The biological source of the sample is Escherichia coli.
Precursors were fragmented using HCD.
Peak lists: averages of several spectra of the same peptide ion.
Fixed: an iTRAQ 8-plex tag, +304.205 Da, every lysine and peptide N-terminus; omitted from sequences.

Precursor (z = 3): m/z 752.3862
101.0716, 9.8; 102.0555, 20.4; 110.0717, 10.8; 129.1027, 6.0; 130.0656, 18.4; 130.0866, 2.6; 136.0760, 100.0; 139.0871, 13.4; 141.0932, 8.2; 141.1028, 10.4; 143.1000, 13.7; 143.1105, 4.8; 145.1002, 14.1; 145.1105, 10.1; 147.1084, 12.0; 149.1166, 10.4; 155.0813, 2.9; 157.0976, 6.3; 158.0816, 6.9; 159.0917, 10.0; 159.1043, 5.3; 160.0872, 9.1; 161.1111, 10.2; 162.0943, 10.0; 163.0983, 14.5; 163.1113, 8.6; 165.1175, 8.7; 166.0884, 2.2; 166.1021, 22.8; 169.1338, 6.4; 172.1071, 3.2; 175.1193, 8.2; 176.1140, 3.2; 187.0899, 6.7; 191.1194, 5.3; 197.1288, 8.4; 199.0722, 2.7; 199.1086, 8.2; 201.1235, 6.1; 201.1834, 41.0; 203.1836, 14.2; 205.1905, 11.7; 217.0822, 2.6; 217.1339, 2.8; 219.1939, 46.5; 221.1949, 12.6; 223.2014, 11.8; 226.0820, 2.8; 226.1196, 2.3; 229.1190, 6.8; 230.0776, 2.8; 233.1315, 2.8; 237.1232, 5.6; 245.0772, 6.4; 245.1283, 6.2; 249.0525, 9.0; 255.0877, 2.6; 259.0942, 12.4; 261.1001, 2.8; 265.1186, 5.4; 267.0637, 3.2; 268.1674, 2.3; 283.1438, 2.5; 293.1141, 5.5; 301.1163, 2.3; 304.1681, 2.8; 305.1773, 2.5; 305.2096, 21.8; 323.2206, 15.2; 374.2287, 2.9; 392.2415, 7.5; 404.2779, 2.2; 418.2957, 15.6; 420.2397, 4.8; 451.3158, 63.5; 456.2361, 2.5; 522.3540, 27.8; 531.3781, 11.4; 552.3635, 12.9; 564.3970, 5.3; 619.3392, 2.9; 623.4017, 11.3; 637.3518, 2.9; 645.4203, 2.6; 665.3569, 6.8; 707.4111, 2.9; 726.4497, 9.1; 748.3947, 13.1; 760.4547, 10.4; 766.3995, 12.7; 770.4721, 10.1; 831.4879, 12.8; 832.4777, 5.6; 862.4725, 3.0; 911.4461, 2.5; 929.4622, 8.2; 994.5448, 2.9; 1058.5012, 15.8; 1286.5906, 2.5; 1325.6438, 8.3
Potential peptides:
1. SSWTYELDENGFAK (confidence 0.99)
Mods: only the fixed ones | Calculated monoisotopic mass: 2254.1367 Da | Backbone bonds with an ion: 8 of 13 | Organism: Escherichia coli | Order not fixed by the main ion series: S2-W3, L7-N10, G11-F12
Peaks accounted for:
ion	m/z
imm. Y	136.0760
y1	451.3158
y2	522.3540
cleaved tag	305.2096
imm. E	102.0555
b6	1058.5012
b4-H2O	748.3947
b4	766.3995
imm. W	159.0917
y4	726.4497
b5	929.4622
b1	392.2415
b3	665.3569
a3	637.3518
b5-H2O	911.4461
int ENG	301.1163